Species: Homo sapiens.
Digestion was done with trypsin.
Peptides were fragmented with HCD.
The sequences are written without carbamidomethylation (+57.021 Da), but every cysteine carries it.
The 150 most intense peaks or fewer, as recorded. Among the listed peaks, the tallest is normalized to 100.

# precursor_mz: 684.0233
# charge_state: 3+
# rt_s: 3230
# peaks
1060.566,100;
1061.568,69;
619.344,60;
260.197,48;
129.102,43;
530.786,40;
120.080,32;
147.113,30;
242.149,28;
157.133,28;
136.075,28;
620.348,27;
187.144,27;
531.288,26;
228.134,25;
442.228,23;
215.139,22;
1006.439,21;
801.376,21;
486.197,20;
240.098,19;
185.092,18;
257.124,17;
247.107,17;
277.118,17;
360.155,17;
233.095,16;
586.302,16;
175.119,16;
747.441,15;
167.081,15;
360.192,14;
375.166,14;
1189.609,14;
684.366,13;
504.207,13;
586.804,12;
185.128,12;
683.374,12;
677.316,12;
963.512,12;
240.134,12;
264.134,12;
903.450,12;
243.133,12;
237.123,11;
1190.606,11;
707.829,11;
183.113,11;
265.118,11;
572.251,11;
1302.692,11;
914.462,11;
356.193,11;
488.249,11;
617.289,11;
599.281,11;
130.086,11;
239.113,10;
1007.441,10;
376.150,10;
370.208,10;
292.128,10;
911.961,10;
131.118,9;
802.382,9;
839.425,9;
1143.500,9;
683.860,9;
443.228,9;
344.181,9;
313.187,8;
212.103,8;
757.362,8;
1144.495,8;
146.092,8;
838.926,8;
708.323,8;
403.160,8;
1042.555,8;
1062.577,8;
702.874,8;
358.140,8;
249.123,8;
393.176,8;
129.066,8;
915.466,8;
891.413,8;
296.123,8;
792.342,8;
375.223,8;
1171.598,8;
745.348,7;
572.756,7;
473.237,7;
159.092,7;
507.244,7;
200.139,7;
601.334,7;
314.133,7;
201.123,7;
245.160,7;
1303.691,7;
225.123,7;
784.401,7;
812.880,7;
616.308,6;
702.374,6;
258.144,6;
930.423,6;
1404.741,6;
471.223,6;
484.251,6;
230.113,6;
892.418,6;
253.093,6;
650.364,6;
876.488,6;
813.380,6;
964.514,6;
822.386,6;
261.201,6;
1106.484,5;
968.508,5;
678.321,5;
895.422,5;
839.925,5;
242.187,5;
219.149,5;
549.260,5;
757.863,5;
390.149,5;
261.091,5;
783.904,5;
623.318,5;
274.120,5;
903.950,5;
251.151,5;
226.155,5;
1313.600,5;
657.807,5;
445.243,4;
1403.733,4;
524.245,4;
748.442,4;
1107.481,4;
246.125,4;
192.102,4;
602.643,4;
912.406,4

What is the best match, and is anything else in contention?
1. (carb)-ALQQYTLEPSEKPFDLK (0.99)

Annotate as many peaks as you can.
imm. F 120.08, y1-H2O 129.10, y1-NH3 130.09, imm. Y 136.08, y1 147.11, a2 200.14, b2 228.13, y2-H2O 242.19, y2 260.20, y2 13C 261.20, internal EPS-H2O 296.12, internal EPS 314.13, internal TLE 344.18, b3 356.19, internal PFD 360.16, internal LQQ 370.21, internal QYT-H2O 375.17, y3 375.22, internal QYT 393.18, internal PSEK 442.23, internal PSEK 13C 443.23, internal PFDL 473.24, b4 484.25, internal KPFD 488.25, internal YTLE 507.24, y9++ 530.79, y9++ 13C 531.29, y10-H2O++ 586.30, y10-H2O++ 13C 586.80, y5-H2O 601.33, y5 619.34, y5 13C 620.35, y12++ 702.37, y12++ 13C 702.87, y6 747.44, y6 13C 748.44, y13++ 783.90, y13++ 13C 784.40, y14-H2O++ 838.93, y14-H2O++ 13C 839.43, y14-H2O++ 13C2 839.93, y7 876.49, y15-NH3++ 903.45, y15-NH3++ 13C 903.95, y15++ 911.96, y8 963.51, y8 13C 964.51, y16++ 968.51, y9-H2O 1042.56, y9 1060.57, y9 13C 1061.57, y9 13C2 1062.58, y10-H2O 1171.60, y10 1189.61, y10 13C 1190.61, y11 1302.69, y11 13C 1303.69, y12 1403.73, y12 13C 1404.74

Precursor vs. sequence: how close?
The error is +3.0 ppm, given a calculated m/z of 684.0212.